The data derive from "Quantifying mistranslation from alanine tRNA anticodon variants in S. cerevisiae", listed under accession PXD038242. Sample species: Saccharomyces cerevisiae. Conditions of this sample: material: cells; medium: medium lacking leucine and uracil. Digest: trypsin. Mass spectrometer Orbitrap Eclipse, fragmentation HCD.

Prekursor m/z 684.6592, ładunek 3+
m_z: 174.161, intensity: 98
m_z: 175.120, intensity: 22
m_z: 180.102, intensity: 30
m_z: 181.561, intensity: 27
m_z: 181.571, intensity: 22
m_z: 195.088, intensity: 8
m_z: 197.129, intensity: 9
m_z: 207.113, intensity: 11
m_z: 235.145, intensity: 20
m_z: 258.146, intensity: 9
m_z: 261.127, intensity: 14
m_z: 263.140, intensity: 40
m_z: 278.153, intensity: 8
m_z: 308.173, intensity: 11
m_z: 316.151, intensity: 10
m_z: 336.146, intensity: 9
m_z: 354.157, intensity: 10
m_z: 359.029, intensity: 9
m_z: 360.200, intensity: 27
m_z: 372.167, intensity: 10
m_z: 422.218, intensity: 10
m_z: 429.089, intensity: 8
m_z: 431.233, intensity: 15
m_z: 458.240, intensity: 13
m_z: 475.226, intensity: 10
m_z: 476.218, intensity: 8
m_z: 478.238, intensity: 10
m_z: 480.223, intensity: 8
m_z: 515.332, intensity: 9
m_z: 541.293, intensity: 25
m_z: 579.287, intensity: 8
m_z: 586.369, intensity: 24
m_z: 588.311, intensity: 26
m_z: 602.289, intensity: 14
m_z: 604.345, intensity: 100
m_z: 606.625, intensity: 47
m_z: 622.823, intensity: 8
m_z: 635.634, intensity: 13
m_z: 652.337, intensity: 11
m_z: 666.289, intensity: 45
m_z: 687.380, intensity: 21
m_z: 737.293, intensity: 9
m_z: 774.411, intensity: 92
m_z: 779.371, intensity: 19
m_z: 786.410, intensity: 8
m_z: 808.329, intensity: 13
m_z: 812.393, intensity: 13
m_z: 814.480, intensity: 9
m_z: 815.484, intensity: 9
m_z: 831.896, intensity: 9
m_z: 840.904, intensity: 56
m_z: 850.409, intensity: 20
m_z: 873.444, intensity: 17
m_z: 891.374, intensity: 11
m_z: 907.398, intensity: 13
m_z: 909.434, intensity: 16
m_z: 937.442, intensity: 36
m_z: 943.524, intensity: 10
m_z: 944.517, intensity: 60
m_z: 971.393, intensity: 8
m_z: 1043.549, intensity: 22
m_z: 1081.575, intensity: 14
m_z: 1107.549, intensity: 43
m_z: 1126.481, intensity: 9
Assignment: FSHGSYEYHK[Acetyl]SVIDNAR 99%
Elemental formula: C91H130N26O29
Calculated monoisotopic mass: 2050.9497 Da
Matched intensity: 38%
Backbone bonds with an ion: 13 of 16
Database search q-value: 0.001
Source protein: Pyruvate kinase 1 (CDC19, P00549)
Protein positions: 52-68
Precursor neutral mass: 2050.956 Da
Order not shown by the fragments: S5-E7, N15-A16
Explained peaks: 175.120 -> y1, 207.113 -> a2, 354.157 -> b3-H2O, 360.200 -> y3, 372.167 -> b3, 475.226 -> y4, 541.293 -> y9++, 588.311 -> y5, 606.625 -> y15+++, 622.823 -> y10++, 635.634 -> y16+++, 687.380 -> y6, 774.411 -> y7, 808.329 -> b7, 812.393 -> y13++, 831.896 -> y14-H2O++, 840.904 -> y14++, 909.434 -> y15++, 944.517 -> y8, 971.393 -> b8, 1081.575 -> y9